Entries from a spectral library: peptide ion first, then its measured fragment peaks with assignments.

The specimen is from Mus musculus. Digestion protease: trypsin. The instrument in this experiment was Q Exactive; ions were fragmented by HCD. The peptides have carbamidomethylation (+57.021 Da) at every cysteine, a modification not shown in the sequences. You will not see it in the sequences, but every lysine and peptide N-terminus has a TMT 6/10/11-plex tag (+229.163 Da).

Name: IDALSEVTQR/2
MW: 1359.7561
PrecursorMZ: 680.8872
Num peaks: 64
101.071 5 Q immonium
102.056 4 E immonium
110.072 16
112.087 4 R-NH3 immonium
115.087 3
116.071 4
158.093 7 y1-NH3
173.150 4
175.119 34 y1
175.157 3
176.160 5
183.113 3 internal LS-H2O
186.153 6
188.160 8
201.124 3 internal LS
217.082 4 internal SE
230.114 7 internal TQ
230.170 100 cleaved tag
268.141 4
269.125 3
286.151 6 y2-NH3
303.178 3 y2
315.260 22 a1
343.255 23 b1
345.197 3
370.173 3
376.276 9
387.200 5 y3-NH3
404.226 4 y3
433.262 8
446.239 3
447.314 5
450.313 8
458.282 42 b2
471.314 5
503.294 15 y4
507.355 6
508.358 8
529.319 18 b3
565.340 4
574.304 6
586.341 19
614.408 3 a4
642.403 15 b4
671.878 3 parent-H2O++
699.424 7
711.425 7 b5-H2O
719.370 5 y6
729.435 9 b5
777.492 5
798.492 3
830.483 4 a6
832.450 3 y7
840.469 6 b6-H2O
858.478 22 b6
903.491 25 y8
913.523 4
957.547 6 b7
1018.518 9 y9
1131.596 3
1202.636 5
1203.636 13
1205.645 13
1207.666 4
Assignment confidence: near certain

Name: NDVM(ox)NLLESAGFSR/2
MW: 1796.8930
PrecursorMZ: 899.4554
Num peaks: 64
110.072 8
112.088 4 R-NH3 immonium
115.087 3
120.081 15 F immonium
132.087 4
158.093 9 y1-NH3
175.119 21 y1
175.157 4
176.160 5
186.153 5
188.160 7
202.091 4
230.171 53 cleaved tag
243.134 3 internal LE
245.125 11 y2-NH3
247.197 3
262.151 4 y2
316.219 13 a1
335.171 3
344.214 24 b1
362.224 5
376.276 7
387.256 8
431.246 5 a2
434.740 5
459.241 100 b2
466.242 6 y4
530.315 28 a3
537.279 8 y5
558.309 20 b3
607.283 4 y6-NH3
624.311 26 y6
641.347 7 b4-CH4SO
701.374 3
753.351 6 y7
755.391 15 b5-CH4SO
819.391 4 b5
831.938 5
832.439 7
840.479 6
858.451 4
858.947 15
866.438 10 y8
867.454 63 parent-CH4SO++
867.957 79 parent-CH4SO++ isotope
892.440 3
901.478 7
920.447 6
979.524 4 y9
980.526 5 y9 isotope
981.560 7 b7-CH4SO
1093.566 5 y10
1094.570 5 y10 isotope
1110.603 6 b8-CH4SO
1176.603 12 y11-CH4SO
1275.670 12 y12-CH4SO
1276.672 13 y12-CH4SO isotope
1390.697 4 y13-CH4SO
1391.704 4 y13-CH4SO isotope
1505.748 4
1560.776 4
1576.780 8
1577.778 10
1579.785 11
Assignment confidence: near certain

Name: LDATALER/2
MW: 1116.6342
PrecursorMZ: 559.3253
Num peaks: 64
102.056 8 E immonium
110.072 5
112.087 10 R-NH3 immonium
115.087 5
116.071 20
136.076 5
154.061 5
157.109 5 y1-H2O
158.093 21 y1-NH3
158.118 6
159.065 4
175.119 100 y1
176.160 4
186.076 5
186.153 6
188.128 4
188.160 12
215.139 4 internal LE-CO
216.124 4
226.119 6
230.170 98 cleaved tag
243.134 6 internal LE
252.098 4
266.692 5
269.125 9
287.136 8 y2-NH3
288.203 12
304.162 4 y2
306.682 4
315.260 14 a1
324.206 4
329.239 4
341.146 4
342.199 4
343.254 14 b1
360.164 4
376.276 11
400.220 4 y3-NH3
417.246 4 y3
458.282 48 b2
514.803 4
515.304 5
529.319 14 b3
537.312 4
586.341 7
591.336 5
602.372 5 a4
612.357 12 b4-H2O
616.341 4
630.367 27 b4
657.376 5
660.368 39 y6
673.409 5 a5
683.391 10 b5-H2O
701.404 44 b5
775.395 8 y7
814.488 9 b6
888.478 5
942.493 4
943.521 5
945.510 4
959.516 10
960.516 17
962.522 19
Assignment confidence: near certain

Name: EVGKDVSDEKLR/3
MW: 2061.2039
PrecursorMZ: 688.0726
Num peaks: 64
110.072 8
155.126 10
156.123 11
158.136 10
159.133 10
173.150 9
175.119 51 y1
175.156 7
186.153 7
188.160 7
230.170 100 cleaved tag
248.181 7
301.244 12
323.235 8 y3++
329.239 10
331.218 14 a1
359.213 35 b1
376.193 7
376.276 9
387.756 34 y4++
458.282 11 b2
464.263 8
486.282 28
494.298 49 b5++
513.253 7
538.320 46 y7++
542.303 7
542.639 11
549.851 7
556.331 11
558.856 52
599.846 15
614.298 8
627.294 8
635.707 7
636.039 14
644.863 22 b8++
645.461 7 y3
664.366 11
664.867 11
668.064 12
682.070 10 parent-H2O+++
682.402 29 parent-NH3+++
740.381 8
755.377 13
774.505 31 y4
802.974 7 y10++
830.462 8
851.410 7
852.503 9 y11++
853.008 11 y11++ isotope
868.434 10
888.511 7
917.027 8
924.037 8
944.035 11
945.042 19
952.547 16
953.048 40
954.050 65
976.566 8 y6
987.589 23 b5
1075.632 17 y7
1288.719 9 b8
Assignment confidence: very likely

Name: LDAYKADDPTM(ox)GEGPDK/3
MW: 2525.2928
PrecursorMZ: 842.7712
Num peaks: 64
110.071 5
136.062 4
158.136 3
159.077 3
159.113 4
173.150 3
175.119 7
175.156 3
176.160 6
186.153 4
188.160 8
216.123 3
230.170 80 cleaved tag
248.181 4
272.172 6
274.103 8
315.259 9 a1
343.254 13 b1
359.249 3 y1-NH3
376.276 67 y1
388.146 4
458.281 42 b2
511.326 4
525.323 7 b5++
529.318 8 b3
560.842 4 b6++
588.356 12 y3
604.359 4
617.852 3
618.355 46 b7++
639.876 9
645.377 31 y4
659.355 4 internal KADD
661.871 10
664.385 5 a4
666.861 4 b8-H2O++
675.365 6
675.868 100 b8++
692.381 7 b4
709.408 3
756.409 3 y5-H2O
774.417 3 y5
778.429 4
821.437 7 parent-CH4SO+++
831.440 14 y6
888.462 9
893.451 11
909.465 3
914.481 6 y7-CH4SO
955.453 3
1003.517 3
1008.481 3
1009.487 4
1015.526 3 y8-CH4SO
1078.576 4
1080.582 4
1094.570 4
1112.578 25 y9-CH4SO
1176.579 5 y9
1192.601 4
1193.605 10
1194.608 10
1227.605 3 y10-CH4SO
1350.730 5 b8
Assignment confidence: near certain